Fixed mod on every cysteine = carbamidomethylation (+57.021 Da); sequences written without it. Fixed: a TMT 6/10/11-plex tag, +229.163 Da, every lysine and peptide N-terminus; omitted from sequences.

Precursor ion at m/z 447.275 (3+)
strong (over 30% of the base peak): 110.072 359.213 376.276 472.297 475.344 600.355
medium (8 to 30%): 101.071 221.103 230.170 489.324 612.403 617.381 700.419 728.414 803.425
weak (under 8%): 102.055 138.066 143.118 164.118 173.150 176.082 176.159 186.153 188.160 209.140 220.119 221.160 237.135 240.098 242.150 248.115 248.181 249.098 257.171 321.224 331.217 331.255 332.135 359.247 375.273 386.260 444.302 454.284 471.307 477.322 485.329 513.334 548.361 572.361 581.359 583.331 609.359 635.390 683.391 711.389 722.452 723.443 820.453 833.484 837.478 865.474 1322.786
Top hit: ELQQHVK
Chance of being right: 0.99
Other contenders: none in contention
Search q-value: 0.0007 | Precursor neutral mass: 1338.803 Da
Matched peaks: Imm-Q at 101.07 | Imm-E at 102.06 | Imm-H at 110.07 | internal HV-CO at 209.14 | cleaved tag at 230.17 | internal HV at 237.14 | internal LQ at 242.15 | a(1) at 331.22 | b(1) at 359.21 | y(1)-NH3 at 359.25 | y(1) at 376.28 | a(2) at 444.30 | b(2)-H2O at 454.28 | b(2) at 472.30 | y(2) at 475.34 | a(3) at 572.36 | b(3)-NH3 at 583.33 | b(3) at 600.36 | y(3) at 612.40 | a(4) at 700.42 | b(4)-NH3 at 711.39 | y(4)-H2O at 722.45 | b(4) at 728.41 | a(5) at 837.48 | b(5) at 865.47

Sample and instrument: Material from Homo sapiens was analysed. The sample: material: secretome (cell culture supernatant). The digestion used trypsin. Measurements were performed with Q Exactive as the instrument.